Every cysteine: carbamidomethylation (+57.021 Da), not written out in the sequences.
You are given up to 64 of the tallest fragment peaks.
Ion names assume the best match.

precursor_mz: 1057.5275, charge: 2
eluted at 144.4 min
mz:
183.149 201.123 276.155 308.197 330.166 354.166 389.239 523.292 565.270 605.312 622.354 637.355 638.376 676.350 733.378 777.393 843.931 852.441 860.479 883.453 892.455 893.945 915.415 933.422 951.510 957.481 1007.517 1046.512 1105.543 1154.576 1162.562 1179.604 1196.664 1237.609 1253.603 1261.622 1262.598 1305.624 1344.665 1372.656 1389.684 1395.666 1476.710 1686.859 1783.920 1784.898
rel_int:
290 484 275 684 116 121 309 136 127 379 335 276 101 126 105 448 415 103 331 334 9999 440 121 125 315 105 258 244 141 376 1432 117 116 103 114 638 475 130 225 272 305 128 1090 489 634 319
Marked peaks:
b2 201.123
y2 276.155
internal PPI 308.197
b3 330.166
y3 389.239
y5 605.312
internal PPISQV 622.354
b6 637.355
y6 676.350
y7 777.393
y16++ 843.931
b8 852.441
y17-H2O++ 883.453
y17++ 892.455
b9 951.510
y10 1105.543
y11 1162.562
y12 1261.622
y13-NH3 1372.656
y13 1389.684
y14 1476.710
y16 1686.859
y17 1783.920
Leading candidate: TVEPPISQVGNVDTASELEK isolated at M+1 (prob. 90%)
PTMs: none
Elemental formula: C90H149N23O35
Monoisotopic mass: 2112.0586 Da
Backbone bonds with an ion: 13 of 19
Species: Homo sapiens

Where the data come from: The sample derives from Homo sapiens. Cleaved with trypsin. Fragmentation: HCD.